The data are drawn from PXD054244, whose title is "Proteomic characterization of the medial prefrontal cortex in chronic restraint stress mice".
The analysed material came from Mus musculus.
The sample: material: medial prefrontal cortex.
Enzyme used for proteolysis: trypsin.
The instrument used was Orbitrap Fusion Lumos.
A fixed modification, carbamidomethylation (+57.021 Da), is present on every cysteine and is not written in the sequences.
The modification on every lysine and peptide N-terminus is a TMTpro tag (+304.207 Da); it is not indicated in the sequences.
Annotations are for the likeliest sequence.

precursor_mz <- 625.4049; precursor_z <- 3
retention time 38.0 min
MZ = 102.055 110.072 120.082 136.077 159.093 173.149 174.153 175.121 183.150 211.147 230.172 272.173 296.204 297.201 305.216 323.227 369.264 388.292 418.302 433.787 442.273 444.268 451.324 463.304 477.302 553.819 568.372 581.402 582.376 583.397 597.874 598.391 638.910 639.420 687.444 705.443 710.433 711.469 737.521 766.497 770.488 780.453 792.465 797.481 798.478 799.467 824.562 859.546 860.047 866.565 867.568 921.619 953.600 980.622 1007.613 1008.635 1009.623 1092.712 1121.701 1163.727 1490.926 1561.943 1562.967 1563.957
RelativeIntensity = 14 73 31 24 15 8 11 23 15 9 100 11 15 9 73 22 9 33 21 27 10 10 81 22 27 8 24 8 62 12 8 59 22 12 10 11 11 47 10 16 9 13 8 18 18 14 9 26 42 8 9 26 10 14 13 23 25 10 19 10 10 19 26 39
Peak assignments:
451.324 y1
598.391 y2
711.469 y3
824.562 y4
921.619 y5
1008.635 y6
737.521 b1
369.264 b1(2+)
866.565 b2
433.787 b2(2+)
953.600 b3
477.302 b3(2+)
1163.727 b5
582.376 b5(2+)
638.910 b6(2+)
102.055 Imm-E
120.082 Imm-F
305.216 cleaved tag
Shortlist:
1. KESPLLFK - firm
Modified residues: only the fixed ones
Elemental formula: C70[13C]21H151N13[15N]6O21
Precursor error: +3.7 ppm
Share of listed intensity explained: 38%
Cleavages seen: 7 of 7
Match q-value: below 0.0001
Source protein: Moesin (Msn, P26041)
Precursor neutral mass: 1873.193 Da